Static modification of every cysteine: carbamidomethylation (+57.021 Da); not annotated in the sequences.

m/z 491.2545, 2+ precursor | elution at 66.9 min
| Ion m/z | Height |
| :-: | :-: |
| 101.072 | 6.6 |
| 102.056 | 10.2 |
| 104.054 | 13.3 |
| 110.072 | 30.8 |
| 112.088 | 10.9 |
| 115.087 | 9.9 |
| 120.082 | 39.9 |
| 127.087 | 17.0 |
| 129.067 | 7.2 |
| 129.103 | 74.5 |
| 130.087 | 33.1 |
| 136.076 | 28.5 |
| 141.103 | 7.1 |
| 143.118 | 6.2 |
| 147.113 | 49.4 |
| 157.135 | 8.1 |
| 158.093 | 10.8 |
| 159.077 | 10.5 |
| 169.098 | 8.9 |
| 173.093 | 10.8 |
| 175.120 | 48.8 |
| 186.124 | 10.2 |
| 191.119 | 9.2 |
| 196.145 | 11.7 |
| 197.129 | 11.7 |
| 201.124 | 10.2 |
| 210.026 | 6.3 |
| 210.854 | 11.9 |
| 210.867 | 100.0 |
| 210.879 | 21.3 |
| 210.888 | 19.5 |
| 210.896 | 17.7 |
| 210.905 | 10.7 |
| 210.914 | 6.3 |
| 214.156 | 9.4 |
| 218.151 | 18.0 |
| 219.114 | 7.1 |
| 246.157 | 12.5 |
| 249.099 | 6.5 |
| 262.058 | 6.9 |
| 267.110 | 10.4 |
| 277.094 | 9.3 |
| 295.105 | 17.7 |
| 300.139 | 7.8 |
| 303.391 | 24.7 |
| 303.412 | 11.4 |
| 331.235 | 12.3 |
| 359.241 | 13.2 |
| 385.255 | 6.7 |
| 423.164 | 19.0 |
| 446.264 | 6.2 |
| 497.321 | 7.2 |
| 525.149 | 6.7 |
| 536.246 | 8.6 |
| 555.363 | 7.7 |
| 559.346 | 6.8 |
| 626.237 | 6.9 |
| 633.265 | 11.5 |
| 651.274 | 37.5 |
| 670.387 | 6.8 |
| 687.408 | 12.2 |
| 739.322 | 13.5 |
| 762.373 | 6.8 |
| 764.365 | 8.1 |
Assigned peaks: y1 +K at 147.11 | y2 +A at 218.15 | y3 +L at 331.24 | y4 +D at 446.26 | y5 +L at 559.35 | y6 +Q at 687.41 | b2 +(+27.99)-EH at 295.11 | b3 +Q at 423.16 | b4 +L at 536.25 | b5 +D at 651.27 | b6 +L at 764.37 | y1-H2O at 129.10 | y1-NH3 at 130.09 | y2-NH3 at 201.12 | y6-NH3 at 670.39 | b2-H2O at 277.09 | b5-H2O at 633.27 | a2 at 267.11 | imm Q at 101.07 | imm E at 102.06 | imm H at 110.07
Peptide: (+27.99)-EHQLDLAK - 0.80; or anything else - 0.20
Observed mass: 980.494 Da

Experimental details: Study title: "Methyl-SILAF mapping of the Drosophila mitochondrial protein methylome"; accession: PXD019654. Sample organism: Drosophila melanogaster. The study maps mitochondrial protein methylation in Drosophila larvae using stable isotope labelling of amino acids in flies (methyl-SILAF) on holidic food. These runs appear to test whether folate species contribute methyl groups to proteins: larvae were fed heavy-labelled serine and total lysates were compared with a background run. The digesting enzyme was trypsin. The fragmentation method was HCD.